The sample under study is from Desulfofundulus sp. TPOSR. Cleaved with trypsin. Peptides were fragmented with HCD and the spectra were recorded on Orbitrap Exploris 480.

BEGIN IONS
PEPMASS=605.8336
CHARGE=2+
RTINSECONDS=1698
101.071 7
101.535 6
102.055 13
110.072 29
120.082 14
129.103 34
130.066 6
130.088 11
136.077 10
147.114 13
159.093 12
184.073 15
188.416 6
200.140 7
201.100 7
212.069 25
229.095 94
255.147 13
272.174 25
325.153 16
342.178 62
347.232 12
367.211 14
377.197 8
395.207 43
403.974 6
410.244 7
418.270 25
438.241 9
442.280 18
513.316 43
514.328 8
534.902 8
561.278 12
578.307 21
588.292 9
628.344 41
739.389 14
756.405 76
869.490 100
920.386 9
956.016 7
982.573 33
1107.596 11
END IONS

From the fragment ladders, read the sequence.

The precursor ion at m/z 605.8336 carries charge 2+, so its neutral mass is 1209.653 Da.

For the y series, read from the C-terminus and start from water plus a proton (19.018):
y2 272.174: +253.156 = a gap that fits P + R (order open)
y4 442.280: +170.106 = a gap that fits A + V, or G + L/I (order open)
y5 513.316: +71.036 = A
y6 628.344: +115.028 = D
y7 756.405: +128.061 = Q
y8 869.490: +113.085 = L/I
y9 982.573: +113.083 = L/I
Delta mass, final y ion to intact peptide (MH+): 228.09 = a gap that fits M + P, or N + N (order open)

b ions: N-terminus first, starting mass one proton (1.007):
b2 229.095: +228.088 = a gap that fits M + P, or N + N (order open)
b3 342.178: +113.083 = L/I

Combined: {228.088}LLQDA{170.106}{253.156}. These steps give only the mass of each gap. Any L could be I.

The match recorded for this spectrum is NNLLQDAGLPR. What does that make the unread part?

228.088 = NN (calculated 228.086)
170.106 = GL (calculated 170.106)
253.156 = PR (calculated 253.154)
Whole peptide: calculated 1209.647 Da, measured 1209.653.

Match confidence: near certain, 99%
Ions assigned:
101.07 → imm(Q)
201.10 → a2
212.07 → b2-NH3
229.10 → b2
255.15 → y2-NH3
272.17 → y2
325.15 → b3-NH3
342.18 → b3
438.24 → b4-NH3
442.28 → y4
513.32 → y5
628.34 → y6
756.41 → y7
869.49 → y8
982.57 → y9